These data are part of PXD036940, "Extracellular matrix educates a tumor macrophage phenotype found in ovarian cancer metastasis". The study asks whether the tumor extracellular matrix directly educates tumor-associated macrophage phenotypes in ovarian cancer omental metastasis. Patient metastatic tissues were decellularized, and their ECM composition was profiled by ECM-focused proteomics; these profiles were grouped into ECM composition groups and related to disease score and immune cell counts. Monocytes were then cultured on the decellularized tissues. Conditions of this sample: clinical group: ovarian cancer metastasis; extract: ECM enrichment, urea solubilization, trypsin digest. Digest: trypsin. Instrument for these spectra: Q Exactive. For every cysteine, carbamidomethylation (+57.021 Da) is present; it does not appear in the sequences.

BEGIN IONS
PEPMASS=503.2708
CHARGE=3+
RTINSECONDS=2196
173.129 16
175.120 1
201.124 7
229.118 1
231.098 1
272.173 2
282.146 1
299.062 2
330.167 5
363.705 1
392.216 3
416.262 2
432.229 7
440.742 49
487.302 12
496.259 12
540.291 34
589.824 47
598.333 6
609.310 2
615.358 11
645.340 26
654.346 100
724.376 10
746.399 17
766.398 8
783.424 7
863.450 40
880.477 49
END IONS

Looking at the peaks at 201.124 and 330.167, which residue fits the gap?
The gap comes to 129.043. The residue that fits is glutamate (E), residue mass 129.043.

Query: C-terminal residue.
R = arginine.

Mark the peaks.
mz,ion
175.12,y1 +R
272.17,y2 +P
363.71,y6 2+
783.42,y7 +G
392.22,y7 2+
880.48,y8 +P
440.74,y8 2+
540.29,y10 2+ +AQ
589.82,y11 2+ +V
654.35,y12 2+ +E
201.12,b2 +SL
330.17,b3 +E
766.40,y7-NH3
863.45,y8-NH3
432.23,y8-NH3 2+
496.26,y9-NH3 2+
645.34,y12-H2O 2+
173.13,a2
229.12,EV internal
609.31,PGPSNR internal

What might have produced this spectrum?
{"SLEVAQPGPSNRPR": "very high, 99%"}

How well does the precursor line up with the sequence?
The m/z calculates to 503.2707, so the error is +0.2 ppm.